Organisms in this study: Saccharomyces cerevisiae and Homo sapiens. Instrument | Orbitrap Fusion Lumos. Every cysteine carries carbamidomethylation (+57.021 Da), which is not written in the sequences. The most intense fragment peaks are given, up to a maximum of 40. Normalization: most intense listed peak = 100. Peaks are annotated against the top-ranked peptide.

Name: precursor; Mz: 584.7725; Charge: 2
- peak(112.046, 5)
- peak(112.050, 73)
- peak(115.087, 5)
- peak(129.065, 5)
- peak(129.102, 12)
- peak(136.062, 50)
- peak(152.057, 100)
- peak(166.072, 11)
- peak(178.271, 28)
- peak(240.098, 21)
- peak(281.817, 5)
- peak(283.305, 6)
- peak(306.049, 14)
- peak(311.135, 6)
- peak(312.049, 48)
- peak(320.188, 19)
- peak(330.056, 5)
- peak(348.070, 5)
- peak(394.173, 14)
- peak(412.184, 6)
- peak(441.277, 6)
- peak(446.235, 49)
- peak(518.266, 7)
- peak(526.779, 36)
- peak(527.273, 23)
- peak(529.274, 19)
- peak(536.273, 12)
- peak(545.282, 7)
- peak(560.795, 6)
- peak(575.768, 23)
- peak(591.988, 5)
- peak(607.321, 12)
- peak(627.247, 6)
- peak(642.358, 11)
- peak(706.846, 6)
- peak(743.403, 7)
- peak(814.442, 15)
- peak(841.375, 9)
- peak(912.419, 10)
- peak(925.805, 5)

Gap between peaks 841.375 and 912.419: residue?
Observed difference: 71.044. Matching residue: alanine (A). Residue mass: 71.037.

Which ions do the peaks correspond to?
446.235 = y4, 627.247 = y5 +T[+79.9663], 841.375 = y7 +TL, 912.419 = y8 +A, 529.274 = y5-H3PO4, 642.358 = y6-H3PO4, 743.403 = y7-H3PO4, 814.442 = y8-H3PO4, 240.098 = b2-NH3, 311.135 = b3-NH3, 412.184 = b4-NH3, 575.768 = prec-H2O 2+

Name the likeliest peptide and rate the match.
#1 QQATLT[+79.9663]PSSR: 99%